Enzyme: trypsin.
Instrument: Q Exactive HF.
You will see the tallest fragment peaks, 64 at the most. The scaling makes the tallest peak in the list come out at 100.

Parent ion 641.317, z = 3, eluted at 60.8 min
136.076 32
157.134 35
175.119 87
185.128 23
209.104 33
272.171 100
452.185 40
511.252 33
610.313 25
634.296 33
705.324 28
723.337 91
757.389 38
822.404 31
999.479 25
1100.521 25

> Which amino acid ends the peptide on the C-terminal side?
The residue is lysine (K).

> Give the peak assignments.
y(4) at 511.252 | y(5) at 610.313 | y(6) at 757.389 | y(8) at 999.479 | y(9) at 1100.521 | b(2) at 209.104 | b(4) at 452.185 | b(7) at 723.337 | b(8) at 822.404 | b(6)-18 at 634.296 | b(7)-18 at 705.324 | imm Y at 136.076

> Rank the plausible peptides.
HANEISAVTNQFVNSYK
Certainty: 0.99
Runners-up: none

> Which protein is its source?
Type I glutamate--ammonia ligase (MTE01_15240, A0A4Y3QKV5, Microbacterium testaceum), residues 282 to 298 (other genes whose proteins hold it: 4).

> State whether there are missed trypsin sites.
No.

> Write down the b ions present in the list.
b2, b4, b7 and b8.

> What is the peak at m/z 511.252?
Peak m/z 511.252 -> y(4): the last 4 residues (NSYK), charge 1+.